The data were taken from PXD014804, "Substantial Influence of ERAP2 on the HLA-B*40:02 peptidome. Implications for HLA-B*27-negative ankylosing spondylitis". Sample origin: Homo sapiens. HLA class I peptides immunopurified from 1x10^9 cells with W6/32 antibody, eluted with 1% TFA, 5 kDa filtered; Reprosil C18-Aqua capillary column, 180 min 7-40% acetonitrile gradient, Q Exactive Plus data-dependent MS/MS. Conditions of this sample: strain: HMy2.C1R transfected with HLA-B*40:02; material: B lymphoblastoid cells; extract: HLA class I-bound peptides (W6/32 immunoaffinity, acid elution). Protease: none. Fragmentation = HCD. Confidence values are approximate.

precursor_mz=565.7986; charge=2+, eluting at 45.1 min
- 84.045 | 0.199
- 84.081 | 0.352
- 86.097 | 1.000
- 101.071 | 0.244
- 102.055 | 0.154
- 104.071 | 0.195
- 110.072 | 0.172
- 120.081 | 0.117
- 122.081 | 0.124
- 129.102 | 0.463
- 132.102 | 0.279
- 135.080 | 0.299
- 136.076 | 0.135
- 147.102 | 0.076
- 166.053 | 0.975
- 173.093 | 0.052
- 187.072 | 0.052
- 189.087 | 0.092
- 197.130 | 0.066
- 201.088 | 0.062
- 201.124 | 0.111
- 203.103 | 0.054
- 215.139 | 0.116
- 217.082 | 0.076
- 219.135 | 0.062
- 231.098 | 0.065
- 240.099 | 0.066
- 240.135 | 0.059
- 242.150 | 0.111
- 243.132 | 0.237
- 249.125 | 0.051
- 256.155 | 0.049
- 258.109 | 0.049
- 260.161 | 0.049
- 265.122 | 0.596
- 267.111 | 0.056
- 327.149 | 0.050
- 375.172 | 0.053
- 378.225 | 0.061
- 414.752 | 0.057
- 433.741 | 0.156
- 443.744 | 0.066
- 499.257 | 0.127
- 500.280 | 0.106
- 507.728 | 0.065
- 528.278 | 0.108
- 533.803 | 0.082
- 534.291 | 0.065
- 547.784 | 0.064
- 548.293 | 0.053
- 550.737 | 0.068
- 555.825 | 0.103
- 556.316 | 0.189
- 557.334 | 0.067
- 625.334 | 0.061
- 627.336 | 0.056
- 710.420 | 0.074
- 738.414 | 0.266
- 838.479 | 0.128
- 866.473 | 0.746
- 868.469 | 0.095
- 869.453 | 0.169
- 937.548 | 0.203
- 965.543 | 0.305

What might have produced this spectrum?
{"IEREPLQVM(ox)": "99%"}

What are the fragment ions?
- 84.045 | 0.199 imm(E-H2O)
- 84.081 | 0.352 unassigned
- 86.097 | 1.000 imm(L/I)
- 101.071 | 0.244 imm(Q)
- 102.055 | 0.154 imm(E)
- 104.071 | 0.195 unassigned
- 110.072 | 0.172 unassigned
- 120.081 | 0.117 unassigned
- 122.081 | 0.124 unassigned
- 129.102 | 0.463 unassigned
- 132.102 | 0.279 unassigned
- 135.080 | 0.299 unassigned
- 136.076 | 0.135 unassigned
- 147.102 | 0.076 unassigned
- 166.053 | 0.975 y1
- 173.093 | 0.052 unassigned
- 187.072 | 0.052 unassigned
- 189.087 | 0.092 unassigned
- 197.130 | 0.066 unassigned
- 201.088 | 0.062 unassigned
- 201.124 | 0.111 y2-CH4SO
- 203.103 | 0.054 unassigned
- 215.139 | 0.116 a2
- 217.082 | 0.076 unassigned
- 219.135 | 0.062 unassigned
- 231.098 | 0.065 unassigned
- 240.099 | 0.066 unassigned
- 240.135 | 0.059 unassigned
- 242.150 | 0.111 LQ internal
- 243.132 | 0.237 b2
- 249.125 | 0.051 unassigned
- 256.155 | 0.049 unassigned
- 258.109 | 0.049 unassigned
- 260.161 | 0.049 unassigned
- 265.122 | 0.596 y2
- 267.111 | 0.056 unassigned
- 327.149 | 0.050 unassigned
- 375.172 | 0.053 y3-H2O
- 378.225 | 0.061 unassigned
- 414.752 | 0.057 unassigned
- 433.741 | 0.156 b7 2+
- 443.744 | 0.066 unassigned
- 499.257 | 0.127 unassigned
- 500.280 | 0.106 a4
- 507.728 | 0.065 unassigned
- 528.278 | 0.108 b4
- 533.803 | 0.082 unassigned
- 534.291 | 0.065 unassigned
- 547.784 | 0.064 unassigned
- 548.293 | 0.053 unassigned
- 550.737 | 0.068 unassigned
- 555.825 | 0.103 unassigned
- 556.316 | 0.189 unassigned
- 557.334 | 0.067 unassigned
- 625.334 | 0.061 b5
- 627.336 | 0.056 unassigned
- 710.420 | 0.074 a6
- 738.414 | 0.266 b6
- 838.479 | 0.128 a7
- 866.473 | 0.746 b7
- 868.469 | 0.095 unassigned
- 869.453 | 0.169 unassigned
- 937.548 | 0.203 a8
- 965.543 | 0.305 b8

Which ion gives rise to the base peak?
mz=86.097; ion=imm(L/I); description=the immonium ion of leucine or isoleucine

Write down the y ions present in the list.
y1 and y2.